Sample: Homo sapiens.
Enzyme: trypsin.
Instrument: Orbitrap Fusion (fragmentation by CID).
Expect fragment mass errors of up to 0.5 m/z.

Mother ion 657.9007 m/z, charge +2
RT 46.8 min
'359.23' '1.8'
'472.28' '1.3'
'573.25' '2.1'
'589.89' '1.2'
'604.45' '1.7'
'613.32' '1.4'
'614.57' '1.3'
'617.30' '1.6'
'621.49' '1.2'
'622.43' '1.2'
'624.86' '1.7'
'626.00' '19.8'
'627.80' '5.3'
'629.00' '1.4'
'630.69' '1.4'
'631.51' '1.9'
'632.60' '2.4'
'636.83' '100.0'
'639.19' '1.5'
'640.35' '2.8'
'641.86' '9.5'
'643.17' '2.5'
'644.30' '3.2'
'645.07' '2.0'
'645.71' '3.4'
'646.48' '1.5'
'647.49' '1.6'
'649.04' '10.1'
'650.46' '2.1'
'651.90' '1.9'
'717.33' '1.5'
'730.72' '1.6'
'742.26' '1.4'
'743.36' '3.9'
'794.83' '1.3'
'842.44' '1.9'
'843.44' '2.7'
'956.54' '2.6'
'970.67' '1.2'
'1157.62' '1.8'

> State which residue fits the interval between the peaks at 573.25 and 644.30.
The spacing of 71.05 matches alanine (A), whose residue mass is 71.04.

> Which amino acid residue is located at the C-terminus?
R = arginine.

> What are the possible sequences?
[+229.1629]-ELTAVVQK[+42.0106]R
How sure: very high, 99%

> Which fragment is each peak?
mz,ion
573.25,b3
644.30,b4
649.04,parent-H2O²⁺
743.36,b5
843.44,y7
956.54,y8